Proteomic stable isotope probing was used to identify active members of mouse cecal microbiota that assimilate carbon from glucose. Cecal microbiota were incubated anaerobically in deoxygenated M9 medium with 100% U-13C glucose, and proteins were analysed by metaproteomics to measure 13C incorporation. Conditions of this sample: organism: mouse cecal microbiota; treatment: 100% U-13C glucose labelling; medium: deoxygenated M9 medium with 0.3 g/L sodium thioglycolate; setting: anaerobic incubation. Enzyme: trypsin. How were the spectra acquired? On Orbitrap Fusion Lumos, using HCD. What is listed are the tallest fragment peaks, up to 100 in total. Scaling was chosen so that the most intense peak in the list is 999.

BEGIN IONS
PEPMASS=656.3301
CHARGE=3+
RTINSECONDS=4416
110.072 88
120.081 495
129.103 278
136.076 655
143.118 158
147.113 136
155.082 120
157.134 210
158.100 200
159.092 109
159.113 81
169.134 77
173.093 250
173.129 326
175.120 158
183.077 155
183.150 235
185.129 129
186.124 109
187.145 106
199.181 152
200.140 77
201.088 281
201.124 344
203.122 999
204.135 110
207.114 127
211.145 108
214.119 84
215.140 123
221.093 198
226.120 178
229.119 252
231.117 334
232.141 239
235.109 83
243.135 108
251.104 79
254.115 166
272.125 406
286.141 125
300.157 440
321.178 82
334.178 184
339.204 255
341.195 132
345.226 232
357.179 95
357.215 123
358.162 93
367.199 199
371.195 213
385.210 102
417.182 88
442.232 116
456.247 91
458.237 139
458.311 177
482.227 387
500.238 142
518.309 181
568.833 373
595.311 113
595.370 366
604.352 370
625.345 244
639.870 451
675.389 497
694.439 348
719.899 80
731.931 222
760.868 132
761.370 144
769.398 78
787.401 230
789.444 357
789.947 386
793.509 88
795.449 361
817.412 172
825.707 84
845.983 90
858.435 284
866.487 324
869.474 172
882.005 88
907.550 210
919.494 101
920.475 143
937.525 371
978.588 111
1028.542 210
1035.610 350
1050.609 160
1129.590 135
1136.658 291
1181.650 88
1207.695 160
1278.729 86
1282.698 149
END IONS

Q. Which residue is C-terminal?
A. Lysine (K).

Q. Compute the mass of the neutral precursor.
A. It is 1965.968 Da, since (m/z − 1.00728) × 3 gives that value.

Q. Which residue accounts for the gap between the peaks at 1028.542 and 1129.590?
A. Gap: 101.048 | Match: threonine (T) | Residue mass: 101.048

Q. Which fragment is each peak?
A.
136.076: imm Y
120.081: imm F
858.435: y8+
129.103: y1-H2O+
787.401: y7+
1028.542: y10+
221.093: b2+
334.178: b3+
817.412: y15++
761.370: y14++ iso1
458.237: y4+
147.113: y1+
1129.590: y11+
760.868: y14++
110.072: imm H
321.178: y3+

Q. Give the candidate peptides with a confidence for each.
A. YGIIEDFTGLADTIHSSK
Estimated confidence: confident